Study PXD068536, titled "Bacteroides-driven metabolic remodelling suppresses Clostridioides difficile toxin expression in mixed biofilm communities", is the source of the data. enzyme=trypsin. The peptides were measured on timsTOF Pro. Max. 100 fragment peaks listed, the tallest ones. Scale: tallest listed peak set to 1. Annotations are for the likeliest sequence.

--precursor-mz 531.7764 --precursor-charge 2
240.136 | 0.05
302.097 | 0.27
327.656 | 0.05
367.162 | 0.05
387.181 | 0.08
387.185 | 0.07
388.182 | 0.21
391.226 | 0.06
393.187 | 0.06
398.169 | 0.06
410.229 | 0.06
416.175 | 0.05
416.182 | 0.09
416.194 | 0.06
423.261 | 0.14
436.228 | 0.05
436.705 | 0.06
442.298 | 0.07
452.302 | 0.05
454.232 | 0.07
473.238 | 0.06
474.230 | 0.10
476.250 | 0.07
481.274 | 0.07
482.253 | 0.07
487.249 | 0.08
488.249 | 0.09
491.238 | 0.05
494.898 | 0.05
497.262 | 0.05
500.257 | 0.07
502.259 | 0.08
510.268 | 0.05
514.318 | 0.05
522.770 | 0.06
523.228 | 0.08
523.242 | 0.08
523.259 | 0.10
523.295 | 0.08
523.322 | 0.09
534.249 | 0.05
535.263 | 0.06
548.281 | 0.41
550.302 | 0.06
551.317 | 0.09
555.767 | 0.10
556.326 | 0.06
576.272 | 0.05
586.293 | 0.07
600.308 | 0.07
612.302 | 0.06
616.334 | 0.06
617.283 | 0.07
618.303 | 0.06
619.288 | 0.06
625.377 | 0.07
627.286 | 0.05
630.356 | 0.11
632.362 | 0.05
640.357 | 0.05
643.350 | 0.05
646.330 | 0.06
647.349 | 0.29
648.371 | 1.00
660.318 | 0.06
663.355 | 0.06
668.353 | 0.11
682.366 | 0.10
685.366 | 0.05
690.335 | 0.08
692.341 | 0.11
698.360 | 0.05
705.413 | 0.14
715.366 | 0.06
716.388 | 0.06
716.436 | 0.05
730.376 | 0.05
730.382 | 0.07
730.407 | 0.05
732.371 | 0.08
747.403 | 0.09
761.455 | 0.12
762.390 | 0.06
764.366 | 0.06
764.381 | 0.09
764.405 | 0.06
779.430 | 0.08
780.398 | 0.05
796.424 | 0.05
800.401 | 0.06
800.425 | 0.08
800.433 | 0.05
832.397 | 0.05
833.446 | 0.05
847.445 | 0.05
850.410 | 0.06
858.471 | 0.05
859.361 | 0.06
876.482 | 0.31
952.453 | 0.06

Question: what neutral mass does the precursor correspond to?
Subtract 1.00728 from the m/z and multiply the result by 2: 1061.538 Da.

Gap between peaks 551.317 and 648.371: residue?
Measured gap 97.054 versus residue mass 97.053: a match to proline (P).

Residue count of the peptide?
It has 9 residues.

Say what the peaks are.
b3+ 302.097, y3+ 423.261, internal DLPQ 454.232, precursor-H2O++ 522.770, precursor-NH3++ 523.259, y4+ 551.317, y5+ 648.371, y6+ 761.455, y7-H2O+ 858.471, y7+ 876.482

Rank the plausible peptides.
GEDLPQYIK (99%)

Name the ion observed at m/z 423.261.
Identity of m/z 423.261: y3+ - the last 3 residues (YIK), charge 1+.